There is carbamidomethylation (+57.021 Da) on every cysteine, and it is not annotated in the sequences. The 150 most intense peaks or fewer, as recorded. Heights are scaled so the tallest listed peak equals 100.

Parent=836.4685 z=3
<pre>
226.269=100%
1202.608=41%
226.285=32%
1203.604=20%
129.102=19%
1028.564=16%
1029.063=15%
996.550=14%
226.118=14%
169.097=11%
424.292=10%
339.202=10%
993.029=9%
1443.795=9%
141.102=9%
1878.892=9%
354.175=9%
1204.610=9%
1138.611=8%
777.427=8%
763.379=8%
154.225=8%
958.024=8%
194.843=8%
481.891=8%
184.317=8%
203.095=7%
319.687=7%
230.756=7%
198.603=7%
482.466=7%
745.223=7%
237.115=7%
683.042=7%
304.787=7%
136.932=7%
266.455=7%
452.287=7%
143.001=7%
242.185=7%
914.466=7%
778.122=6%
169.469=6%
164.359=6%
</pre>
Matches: {"LGPALAAGNTVVLKPAEQTPM[+15.9949]TALK": "90%"}
Modified residues: oxidation on M21; Chemical formula: C111H191N29O34S; Theoretical neutral mass: 2506.3829 Da; Explained intensity: 37%; Cleavages seen: 6 of 24; Taxon: Chlamydomonas reinhardtii; Neutral mass: 2506.384 Da
Assigned peaks: 777.43: y7, 1202.61: y11, 1443.80: y13, 993.03: y19^2+, 1028.56: y20^2+, 339.20: b4, 452.29: b5, 129.10: y1-H2O, 242.19: y2-H2O, 1138.61: y11-CH4SO, 424.29: a5, 226.12: internal GPA, 1029.06: y20^2+ isotope, 1203.60: y11 isotope, 1204.61: y11 2nd isotope

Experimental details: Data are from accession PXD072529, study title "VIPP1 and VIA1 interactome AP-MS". The study's record names Synechocystis sp. PCC 6803 and Chlamydomonas reinhardtii. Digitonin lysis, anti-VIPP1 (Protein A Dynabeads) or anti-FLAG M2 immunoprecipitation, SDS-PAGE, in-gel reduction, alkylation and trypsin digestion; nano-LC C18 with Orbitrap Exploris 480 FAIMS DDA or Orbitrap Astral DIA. The proteins were cleaved with trypsin. Peptides were fragmented with HCD.